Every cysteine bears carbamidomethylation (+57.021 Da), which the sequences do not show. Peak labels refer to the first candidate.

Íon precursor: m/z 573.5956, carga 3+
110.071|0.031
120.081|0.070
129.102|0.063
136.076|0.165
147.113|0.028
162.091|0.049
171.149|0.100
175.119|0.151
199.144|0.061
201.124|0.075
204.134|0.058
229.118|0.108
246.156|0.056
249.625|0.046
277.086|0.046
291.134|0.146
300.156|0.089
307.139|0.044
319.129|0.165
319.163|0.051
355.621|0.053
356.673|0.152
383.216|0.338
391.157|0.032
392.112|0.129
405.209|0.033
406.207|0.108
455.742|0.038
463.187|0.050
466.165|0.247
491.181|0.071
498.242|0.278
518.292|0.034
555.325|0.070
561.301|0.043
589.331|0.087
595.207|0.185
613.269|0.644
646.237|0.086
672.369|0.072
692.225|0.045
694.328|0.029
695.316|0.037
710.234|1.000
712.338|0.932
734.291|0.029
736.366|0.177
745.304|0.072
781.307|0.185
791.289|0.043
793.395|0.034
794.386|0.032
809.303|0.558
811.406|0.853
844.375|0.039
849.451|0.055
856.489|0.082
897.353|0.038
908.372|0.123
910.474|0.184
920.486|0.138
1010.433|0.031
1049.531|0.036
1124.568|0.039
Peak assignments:
175.119  y1
246.156  y2
383.216  y3
498.242  y4
249.625  y4 2+
613.269  y5
307.139  y5 2+
712.338  y6
356.673  y6 2+
811.406  y7
406.207  y7 2+
910.474  y8
455.742  y8 2+
1124.568  y10
319.129  b2
466.165  b3
595.207  b4
710.234  b5
809.303  b6
908.372  b7
694.328  y6-H2O
695.316  y6-NH3
793.395  y7-H2O
794.386  y7-NH3
646.237  b5-CH4SO
692.225  b5-H2O
745.304  b6-CH4SO
791.289  b6-H2O
844.375  b7-CH4SO
162.091  a1
291.134  a2
781.307  a6
171.149  int(VV-CO)
199.144  int(VV)
277.086  int(EM[Oxidation])
392.112  int(M[Oxidation]ED)
491.181  int(M[Oxidation]EDV)
110.071  immonium H
136.076  immonium Y
Putative peptide: [Delta:H(2)C(2)]-YEM[Oxidation]EDVVVVDDHAR
Confidence in the match: 90%
Explained intensity: 83% | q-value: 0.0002 | Source protein: succinate dehydrogenase (sdhA, A0A0S3UKA6) | Species: Prevotella intermedia | Precursor neutral mass: 1717.765 Da

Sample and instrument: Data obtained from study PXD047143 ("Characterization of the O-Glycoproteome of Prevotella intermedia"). The biological source of the sample is Prevotella intermedia ATCC 25611 = DSM 20706. The sample: strain: ATCC 25611. Digestion of the proteins employed trypsin. Run on Orbitrap Fusion Lumos.